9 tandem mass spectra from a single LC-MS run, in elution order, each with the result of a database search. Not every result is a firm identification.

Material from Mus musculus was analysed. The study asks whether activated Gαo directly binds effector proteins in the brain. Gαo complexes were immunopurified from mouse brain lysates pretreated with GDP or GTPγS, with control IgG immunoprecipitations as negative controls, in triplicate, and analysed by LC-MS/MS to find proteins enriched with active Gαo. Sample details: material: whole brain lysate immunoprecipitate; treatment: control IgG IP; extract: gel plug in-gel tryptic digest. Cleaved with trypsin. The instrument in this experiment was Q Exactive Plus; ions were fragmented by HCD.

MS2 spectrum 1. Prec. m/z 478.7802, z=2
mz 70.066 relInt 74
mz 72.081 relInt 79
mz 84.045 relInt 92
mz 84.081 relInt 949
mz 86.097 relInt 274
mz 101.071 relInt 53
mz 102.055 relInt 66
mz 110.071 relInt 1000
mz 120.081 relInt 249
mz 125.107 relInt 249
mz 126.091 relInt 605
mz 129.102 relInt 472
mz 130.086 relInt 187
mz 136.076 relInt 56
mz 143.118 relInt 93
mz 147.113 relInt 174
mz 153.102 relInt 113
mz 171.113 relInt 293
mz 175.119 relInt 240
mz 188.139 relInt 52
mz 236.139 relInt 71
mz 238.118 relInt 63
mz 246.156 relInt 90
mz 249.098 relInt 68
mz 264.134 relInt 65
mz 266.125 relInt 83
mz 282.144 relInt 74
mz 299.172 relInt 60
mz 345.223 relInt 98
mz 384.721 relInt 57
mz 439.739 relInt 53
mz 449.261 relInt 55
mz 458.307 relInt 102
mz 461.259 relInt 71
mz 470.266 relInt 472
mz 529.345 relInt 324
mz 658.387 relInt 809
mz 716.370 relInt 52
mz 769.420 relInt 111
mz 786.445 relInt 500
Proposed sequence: AVAGLLADAR
Match confidence: uncertain
Other possibilities: none
Annotation: 658.387 = y6, 786.445 = y8, 470.266 = p-NH3++, 171.113 = b2, 86.097 = imm. L/I, 175.119 = y1, 153.102 = b2-H2O, 769.420 = y8-NH3, 143.118 = a2, 246.156 = y2, 72.081 = imm. V, 299.172 = b4, 384.721 = y8-H2O++

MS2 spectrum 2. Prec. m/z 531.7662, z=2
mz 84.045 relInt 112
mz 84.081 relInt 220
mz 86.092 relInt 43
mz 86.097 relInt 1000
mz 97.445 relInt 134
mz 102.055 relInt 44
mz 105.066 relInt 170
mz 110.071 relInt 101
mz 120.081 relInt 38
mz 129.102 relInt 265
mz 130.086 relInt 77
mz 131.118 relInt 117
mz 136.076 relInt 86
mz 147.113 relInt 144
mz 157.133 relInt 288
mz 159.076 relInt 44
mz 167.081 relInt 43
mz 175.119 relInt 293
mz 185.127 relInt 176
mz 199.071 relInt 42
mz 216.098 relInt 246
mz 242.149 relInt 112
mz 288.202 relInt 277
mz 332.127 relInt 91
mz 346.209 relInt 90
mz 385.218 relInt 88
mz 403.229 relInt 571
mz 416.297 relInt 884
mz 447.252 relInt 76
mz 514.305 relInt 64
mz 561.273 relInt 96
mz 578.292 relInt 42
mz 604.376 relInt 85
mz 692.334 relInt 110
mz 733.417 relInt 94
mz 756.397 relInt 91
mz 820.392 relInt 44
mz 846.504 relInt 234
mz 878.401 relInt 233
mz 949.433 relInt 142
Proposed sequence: unknown

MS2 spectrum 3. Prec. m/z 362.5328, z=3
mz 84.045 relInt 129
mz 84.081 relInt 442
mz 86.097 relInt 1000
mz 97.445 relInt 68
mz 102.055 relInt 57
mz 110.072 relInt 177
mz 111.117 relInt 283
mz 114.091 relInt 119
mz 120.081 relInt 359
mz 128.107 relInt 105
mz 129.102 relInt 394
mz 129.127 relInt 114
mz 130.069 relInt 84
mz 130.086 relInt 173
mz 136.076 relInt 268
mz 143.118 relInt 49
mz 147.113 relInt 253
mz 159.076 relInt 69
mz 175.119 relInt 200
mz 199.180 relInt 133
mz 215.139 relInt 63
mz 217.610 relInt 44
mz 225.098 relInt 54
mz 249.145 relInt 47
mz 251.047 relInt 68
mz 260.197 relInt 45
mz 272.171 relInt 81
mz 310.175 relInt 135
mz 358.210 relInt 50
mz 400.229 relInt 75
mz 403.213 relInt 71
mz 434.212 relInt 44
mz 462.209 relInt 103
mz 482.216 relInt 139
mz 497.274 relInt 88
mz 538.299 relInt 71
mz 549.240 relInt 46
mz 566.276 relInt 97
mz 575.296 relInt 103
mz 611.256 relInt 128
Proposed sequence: no peptide assigned

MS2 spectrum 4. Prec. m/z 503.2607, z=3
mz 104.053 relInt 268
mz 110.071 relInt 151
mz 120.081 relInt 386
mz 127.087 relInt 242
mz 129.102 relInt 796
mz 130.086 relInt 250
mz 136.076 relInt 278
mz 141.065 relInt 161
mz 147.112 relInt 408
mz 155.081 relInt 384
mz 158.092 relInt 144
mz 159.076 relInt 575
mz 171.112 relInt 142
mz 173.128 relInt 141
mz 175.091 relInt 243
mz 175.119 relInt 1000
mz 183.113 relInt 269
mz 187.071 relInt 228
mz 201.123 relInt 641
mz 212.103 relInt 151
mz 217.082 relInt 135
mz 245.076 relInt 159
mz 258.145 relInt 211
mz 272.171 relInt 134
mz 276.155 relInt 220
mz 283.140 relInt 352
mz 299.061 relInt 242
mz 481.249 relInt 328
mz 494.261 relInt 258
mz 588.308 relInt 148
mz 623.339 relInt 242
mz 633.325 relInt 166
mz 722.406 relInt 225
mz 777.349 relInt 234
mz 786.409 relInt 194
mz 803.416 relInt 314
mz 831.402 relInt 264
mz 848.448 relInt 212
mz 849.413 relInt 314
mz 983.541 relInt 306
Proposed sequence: no confident match

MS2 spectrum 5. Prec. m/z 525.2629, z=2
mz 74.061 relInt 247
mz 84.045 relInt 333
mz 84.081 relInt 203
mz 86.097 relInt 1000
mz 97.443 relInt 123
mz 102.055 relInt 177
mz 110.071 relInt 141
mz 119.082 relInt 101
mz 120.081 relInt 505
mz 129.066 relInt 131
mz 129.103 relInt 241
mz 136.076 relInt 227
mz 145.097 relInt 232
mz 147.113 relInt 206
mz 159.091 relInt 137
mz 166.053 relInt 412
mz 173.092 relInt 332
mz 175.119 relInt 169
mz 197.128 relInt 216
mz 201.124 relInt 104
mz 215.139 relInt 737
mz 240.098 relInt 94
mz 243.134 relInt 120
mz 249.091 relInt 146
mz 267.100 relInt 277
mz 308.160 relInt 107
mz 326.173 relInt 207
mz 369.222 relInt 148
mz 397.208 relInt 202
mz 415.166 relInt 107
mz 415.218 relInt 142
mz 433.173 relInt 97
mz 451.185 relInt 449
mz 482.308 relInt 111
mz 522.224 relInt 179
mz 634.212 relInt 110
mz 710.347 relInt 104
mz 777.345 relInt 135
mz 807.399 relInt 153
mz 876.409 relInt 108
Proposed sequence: unassigned

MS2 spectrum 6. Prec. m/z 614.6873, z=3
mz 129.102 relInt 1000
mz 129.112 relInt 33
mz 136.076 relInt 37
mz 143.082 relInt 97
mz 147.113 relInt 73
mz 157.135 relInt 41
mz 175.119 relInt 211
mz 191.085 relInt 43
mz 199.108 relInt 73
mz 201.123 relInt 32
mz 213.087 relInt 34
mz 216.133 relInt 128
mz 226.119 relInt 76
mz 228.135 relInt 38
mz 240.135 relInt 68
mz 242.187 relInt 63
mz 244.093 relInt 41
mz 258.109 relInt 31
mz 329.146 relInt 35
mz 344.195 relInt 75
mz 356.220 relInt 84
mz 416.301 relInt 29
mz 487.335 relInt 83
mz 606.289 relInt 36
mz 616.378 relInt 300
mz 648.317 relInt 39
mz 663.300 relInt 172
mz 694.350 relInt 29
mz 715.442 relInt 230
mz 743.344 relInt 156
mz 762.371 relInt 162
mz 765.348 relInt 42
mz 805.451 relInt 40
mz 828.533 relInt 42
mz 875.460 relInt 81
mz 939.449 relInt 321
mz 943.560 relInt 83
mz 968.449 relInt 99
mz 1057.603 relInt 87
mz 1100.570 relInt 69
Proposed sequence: no peptide assigned

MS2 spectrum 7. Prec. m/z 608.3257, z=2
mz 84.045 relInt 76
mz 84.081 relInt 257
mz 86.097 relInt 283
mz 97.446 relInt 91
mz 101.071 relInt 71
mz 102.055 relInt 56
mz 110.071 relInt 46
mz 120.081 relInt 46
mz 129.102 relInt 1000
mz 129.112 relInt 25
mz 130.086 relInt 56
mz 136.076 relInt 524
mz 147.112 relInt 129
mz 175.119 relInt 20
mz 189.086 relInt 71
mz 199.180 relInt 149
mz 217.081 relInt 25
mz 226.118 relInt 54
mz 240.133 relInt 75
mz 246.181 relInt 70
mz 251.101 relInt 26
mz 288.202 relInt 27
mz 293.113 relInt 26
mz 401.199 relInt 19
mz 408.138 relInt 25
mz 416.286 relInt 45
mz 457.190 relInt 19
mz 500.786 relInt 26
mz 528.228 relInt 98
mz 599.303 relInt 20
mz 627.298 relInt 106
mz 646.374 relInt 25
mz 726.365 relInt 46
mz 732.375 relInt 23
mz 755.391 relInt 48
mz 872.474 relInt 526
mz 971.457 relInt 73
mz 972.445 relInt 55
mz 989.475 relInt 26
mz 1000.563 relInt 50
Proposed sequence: no peptide assigned

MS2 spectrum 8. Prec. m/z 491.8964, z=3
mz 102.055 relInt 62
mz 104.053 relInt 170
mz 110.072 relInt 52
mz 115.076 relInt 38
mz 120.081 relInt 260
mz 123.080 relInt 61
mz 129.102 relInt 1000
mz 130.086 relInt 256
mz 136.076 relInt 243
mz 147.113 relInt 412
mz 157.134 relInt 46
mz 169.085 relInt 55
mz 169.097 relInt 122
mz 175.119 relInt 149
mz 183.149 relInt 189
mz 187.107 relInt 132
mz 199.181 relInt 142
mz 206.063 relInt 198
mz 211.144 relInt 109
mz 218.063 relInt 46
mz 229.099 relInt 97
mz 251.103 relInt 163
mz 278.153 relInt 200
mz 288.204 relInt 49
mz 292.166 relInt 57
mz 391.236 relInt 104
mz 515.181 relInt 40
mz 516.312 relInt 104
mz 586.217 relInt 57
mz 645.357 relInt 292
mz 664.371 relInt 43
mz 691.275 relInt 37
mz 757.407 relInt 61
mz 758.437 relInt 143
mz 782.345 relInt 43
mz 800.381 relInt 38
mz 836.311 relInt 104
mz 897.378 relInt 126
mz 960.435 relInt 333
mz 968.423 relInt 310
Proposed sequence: unassigned

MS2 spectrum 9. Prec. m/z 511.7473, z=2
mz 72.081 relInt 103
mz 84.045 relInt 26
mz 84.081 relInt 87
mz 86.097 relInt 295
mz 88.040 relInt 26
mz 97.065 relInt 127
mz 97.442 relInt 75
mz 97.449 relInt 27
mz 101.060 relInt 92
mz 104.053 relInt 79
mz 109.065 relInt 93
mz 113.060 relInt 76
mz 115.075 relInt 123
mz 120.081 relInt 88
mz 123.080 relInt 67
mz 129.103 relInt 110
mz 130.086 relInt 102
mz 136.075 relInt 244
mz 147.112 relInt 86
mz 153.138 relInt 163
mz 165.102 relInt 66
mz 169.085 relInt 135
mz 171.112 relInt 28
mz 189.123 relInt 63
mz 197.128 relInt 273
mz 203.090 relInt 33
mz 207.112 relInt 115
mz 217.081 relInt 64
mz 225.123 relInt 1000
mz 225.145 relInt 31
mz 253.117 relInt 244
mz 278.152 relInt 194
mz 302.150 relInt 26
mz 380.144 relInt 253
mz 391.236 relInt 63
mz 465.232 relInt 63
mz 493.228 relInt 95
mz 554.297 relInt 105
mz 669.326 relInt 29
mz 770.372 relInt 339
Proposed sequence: not identified